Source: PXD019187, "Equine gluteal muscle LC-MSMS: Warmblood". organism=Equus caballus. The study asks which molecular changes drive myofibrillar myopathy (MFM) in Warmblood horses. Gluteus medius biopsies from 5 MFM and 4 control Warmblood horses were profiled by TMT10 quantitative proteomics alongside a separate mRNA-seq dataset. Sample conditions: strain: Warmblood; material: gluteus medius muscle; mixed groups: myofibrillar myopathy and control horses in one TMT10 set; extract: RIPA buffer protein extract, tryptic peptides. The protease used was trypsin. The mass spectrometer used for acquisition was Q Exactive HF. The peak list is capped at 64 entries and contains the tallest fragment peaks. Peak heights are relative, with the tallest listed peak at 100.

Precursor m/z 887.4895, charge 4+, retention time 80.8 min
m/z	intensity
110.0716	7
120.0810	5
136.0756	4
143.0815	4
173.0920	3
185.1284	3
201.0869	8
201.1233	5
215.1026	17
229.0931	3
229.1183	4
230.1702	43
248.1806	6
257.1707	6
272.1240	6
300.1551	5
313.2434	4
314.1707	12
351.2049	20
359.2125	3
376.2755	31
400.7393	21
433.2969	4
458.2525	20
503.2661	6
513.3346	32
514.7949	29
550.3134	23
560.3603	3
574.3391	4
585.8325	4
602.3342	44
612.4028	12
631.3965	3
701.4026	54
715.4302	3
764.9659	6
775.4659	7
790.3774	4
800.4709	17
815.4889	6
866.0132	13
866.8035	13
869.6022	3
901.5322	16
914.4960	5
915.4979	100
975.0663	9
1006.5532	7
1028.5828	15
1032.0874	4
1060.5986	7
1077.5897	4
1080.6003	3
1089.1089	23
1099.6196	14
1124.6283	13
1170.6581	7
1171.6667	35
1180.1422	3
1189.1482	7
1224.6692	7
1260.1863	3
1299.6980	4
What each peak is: immonium H at 110.0716, immonium F at 120.0810, immonium Y at 136.0756, int(AA) at 143.0815, int(AT) at 173.0920, int(LA) at 185.1284, int(AE) at 201.0869, int(DL-CO) at 201.1233, int(VD) at 215.1026, int(GGN) at 229.0931, int(DL) at 229.1183, cleaved tag at 230.1702, y2++ at 257.1707, int(AAE) at 272.1240, int(DLA) at 300.1551, int(VVD) at 314.1707, b1 at 359.2125, y1 at 376.2755, b3 at 503.2661, y2 at 513.3346, int(TTK[TMT6plex]) at 560.3603, a4 at 574.3391, b4 at 602.3342, y3 at 612.4028, int(ATTK[TMT6plex]) at 631.3965, b5 at 701.4026, y9++ at 764.9659, y4 at 775.4659, b6 at 800.4709, y10++ at 815.4889, y11++ at 866.0132, y12++ at 901.5322, b7 at 915.4979, y13++ at 975.0663, b8 at 1028.5828, y14++ at 1032.0874, y15++ at 1060.5986, y16-NH3++ at 1080.6003, y16++ at 1089.1089, b9 at 1099.6196, y17++ at 1124.6283, b10 at 1170.6581, y8 at 1171.6667, y18++ at 1189.1482, y19++ at 1224.6692, y20++ at 1260.1863, b11 at 1299.6980
Proposed peptide: [TMT6plex]-EGSVVVDLAAEAGGNFATTK[TMT6plex]PGELYVHK[TMT6plex]
Certainty: 99%
Monoisotopic mass: 3545.9338 Da
Precursor error: -1.4 ppm
Intensity explained: 79%
Backbone bonds with an ion: 23 of 27
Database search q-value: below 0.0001
From protein: NAD(P) transhydrogenase, mitochondrial (NNT, A0A3Q2HMT7)
Protein positions: 341-368
Neutral mass: 3545.929 Da
Order not fixed by the main ion series: G2-S3, P21-L24